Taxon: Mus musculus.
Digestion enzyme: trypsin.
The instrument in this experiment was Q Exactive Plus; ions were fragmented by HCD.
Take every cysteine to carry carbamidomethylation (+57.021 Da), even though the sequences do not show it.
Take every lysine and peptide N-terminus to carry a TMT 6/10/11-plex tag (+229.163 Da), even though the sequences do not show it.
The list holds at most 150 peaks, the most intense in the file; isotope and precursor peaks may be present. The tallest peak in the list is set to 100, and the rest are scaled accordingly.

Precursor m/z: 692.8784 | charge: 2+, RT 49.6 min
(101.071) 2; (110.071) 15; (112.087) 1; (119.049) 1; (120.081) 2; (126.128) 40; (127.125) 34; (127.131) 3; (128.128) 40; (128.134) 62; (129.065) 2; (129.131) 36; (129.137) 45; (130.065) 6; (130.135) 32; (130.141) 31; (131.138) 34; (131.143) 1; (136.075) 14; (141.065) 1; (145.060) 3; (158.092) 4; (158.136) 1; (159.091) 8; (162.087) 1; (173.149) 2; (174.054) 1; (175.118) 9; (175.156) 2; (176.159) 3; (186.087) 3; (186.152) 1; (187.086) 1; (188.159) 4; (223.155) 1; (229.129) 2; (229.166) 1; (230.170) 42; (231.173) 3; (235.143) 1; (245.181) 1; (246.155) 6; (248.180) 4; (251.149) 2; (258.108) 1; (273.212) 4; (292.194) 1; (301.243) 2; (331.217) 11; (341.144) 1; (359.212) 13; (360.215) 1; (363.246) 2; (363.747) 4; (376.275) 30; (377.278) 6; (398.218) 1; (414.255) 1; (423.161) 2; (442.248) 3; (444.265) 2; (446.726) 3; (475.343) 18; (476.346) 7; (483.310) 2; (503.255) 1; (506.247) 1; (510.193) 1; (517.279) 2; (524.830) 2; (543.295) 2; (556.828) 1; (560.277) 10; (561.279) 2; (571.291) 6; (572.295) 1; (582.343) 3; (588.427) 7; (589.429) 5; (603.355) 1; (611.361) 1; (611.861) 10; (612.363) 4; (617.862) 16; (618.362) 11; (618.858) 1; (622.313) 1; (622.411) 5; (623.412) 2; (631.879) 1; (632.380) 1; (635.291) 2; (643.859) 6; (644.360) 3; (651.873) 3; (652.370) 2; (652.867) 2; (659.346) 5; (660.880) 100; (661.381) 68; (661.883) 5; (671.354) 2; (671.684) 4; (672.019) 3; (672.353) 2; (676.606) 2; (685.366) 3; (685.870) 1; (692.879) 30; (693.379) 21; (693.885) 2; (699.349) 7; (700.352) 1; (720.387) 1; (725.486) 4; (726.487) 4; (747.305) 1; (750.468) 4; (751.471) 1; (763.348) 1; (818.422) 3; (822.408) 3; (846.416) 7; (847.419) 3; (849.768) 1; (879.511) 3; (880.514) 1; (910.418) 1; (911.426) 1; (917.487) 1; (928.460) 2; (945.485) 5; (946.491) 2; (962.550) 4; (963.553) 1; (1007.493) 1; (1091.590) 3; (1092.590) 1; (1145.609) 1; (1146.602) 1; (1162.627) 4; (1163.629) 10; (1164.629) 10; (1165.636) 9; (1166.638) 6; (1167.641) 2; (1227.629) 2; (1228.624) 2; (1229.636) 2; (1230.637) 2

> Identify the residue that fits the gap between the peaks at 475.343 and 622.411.
They sit 147.068 apart, and that matches phenylalanine (F) (residue mass 147.068).

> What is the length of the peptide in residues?
Number of residues: 7.

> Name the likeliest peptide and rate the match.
{"EM[Oxidation]EQFVK": "very high"}

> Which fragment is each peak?
101.071 → imm Q
120.081 → imm F
126.128 → tag reporter
127.125 → tag reporter
127.131 → tag reporter
128.128 → tag reporter
128.134 → tag reporter
129.131 → tag reporter
129.137 → tag reporter
130.135 → tag reporter
130.141 → tag reporter
131.138 → tag reporter
131.143 → tag reporter
230.170 → tag ion
231.173 → tag ion M+1
331.217 → a1
359.212 → b1
360.215 → b1 M+1
376.275 → y1
377.278 → y1 M+1
442.248 → b2-CH4SO
475.343 → y2
476.346 → y2 M+1
506.247 → b2
571.291 → b3-CH4SO
572.295 → b3-CH4SO M+1
622.411 → y3
623.412 → y3 M+1
635.291 → b3
660.880 → precursor-CH4SO++
661.381 → precursor-CH4SO++ M+1
661.883 → precursor-CH4SO++ M+2
692.879 → precursor++
693.379 → precursor++ M+1
693.885 → precursor++ M+2
699.349 → b4-CH4SO
700.352 → b4-CH4SO M+1
750.468 → y4
751.471 → y4 M+1
763.348 → b4
846.416 → b5-CH4SO
847.419 → b5-CH4SO M+1
879.511 → y5
880.514 → y5 M+1
910.418 → b5
945.485 → b6-CH4SO
946.491 → b6-CH4SO M+1
962.550 → y6-CH4SO
963.553 → y6-CH4SO M+1

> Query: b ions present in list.
b1, b2, b3, b4 and b5.

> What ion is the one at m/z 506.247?
That peak, m/z 506.247, is b2: the first 2 residues (EM), charge 1+.

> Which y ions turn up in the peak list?
y1, y2, y3, y4 and y5.

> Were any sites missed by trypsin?
Missed sites: 0.